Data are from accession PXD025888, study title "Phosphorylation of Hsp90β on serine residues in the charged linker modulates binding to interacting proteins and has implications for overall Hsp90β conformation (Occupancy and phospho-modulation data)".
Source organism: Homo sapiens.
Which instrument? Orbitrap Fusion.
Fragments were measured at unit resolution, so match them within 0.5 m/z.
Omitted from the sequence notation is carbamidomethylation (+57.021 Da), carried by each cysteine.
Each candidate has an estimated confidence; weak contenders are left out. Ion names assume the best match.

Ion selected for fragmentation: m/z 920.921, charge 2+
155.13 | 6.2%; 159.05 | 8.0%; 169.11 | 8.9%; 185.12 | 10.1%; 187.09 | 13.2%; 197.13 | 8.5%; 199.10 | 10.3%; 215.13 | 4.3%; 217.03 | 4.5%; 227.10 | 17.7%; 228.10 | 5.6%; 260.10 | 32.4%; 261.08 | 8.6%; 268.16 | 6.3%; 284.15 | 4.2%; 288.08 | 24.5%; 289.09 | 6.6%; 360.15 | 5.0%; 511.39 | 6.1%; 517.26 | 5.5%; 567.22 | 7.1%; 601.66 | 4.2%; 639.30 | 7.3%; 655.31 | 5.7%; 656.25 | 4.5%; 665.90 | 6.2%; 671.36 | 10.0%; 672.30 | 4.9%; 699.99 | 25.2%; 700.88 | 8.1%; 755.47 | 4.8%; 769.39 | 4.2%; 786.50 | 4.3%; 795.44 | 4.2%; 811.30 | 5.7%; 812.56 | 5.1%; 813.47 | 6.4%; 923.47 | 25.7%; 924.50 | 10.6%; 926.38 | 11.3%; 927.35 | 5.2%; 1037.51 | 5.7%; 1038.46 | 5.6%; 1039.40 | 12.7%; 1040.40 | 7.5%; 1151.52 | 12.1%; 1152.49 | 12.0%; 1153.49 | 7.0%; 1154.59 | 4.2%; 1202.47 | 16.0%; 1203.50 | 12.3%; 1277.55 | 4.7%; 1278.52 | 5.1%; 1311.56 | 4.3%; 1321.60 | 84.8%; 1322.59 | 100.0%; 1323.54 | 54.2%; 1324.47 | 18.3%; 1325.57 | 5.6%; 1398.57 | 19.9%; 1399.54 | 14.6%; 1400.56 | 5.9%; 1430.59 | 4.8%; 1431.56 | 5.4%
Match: unassigned
Precursor neutral mass: 1839.827 Da